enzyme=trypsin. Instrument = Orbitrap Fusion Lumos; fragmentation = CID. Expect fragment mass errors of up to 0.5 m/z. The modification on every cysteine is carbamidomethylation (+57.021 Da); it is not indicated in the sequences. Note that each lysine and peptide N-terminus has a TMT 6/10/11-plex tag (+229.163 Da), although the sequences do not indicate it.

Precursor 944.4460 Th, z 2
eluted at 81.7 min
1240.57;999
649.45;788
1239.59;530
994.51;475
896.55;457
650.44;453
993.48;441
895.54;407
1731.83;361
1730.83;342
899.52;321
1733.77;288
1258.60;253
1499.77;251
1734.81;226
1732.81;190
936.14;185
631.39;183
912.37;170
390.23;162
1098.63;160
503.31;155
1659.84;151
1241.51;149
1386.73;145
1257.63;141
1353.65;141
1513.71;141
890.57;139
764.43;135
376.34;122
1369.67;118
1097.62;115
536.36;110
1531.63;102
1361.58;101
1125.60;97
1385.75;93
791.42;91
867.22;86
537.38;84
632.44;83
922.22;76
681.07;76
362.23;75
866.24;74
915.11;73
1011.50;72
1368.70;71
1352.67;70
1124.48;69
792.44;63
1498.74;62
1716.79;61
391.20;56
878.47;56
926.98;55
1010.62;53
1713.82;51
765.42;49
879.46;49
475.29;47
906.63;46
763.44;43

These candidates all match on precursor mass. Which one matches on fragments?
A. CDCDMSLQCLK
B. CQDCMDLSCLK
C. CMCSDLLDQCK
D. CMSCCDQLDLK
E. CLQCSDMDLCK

E fits best. The matched b and y ions number 6 for A, 5 for B, 7 for C, 3 for D and 19 for E.

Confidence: firm, 99%
Peak assignments:
y8-NH3	1240.57
y3	649.45
b8	1239.59
b6	993.48
y5	895.54
b3	631.39
b1	390.23
b2	503.31
y8-NH3 isotope	1241.51
y8	1257.63
y4	764.43
y1	376.34
y7	1097.62
y2	536.36
y9	1385.75
b4	791.42
a1	362.23
y9-NH3	1368.70
b9	1352.67
b7	1124.48
y10	1498.74
b1 isotope	391.20
y6	1010.62
y4 isotope	765.42
a2	475.29
a4	763.44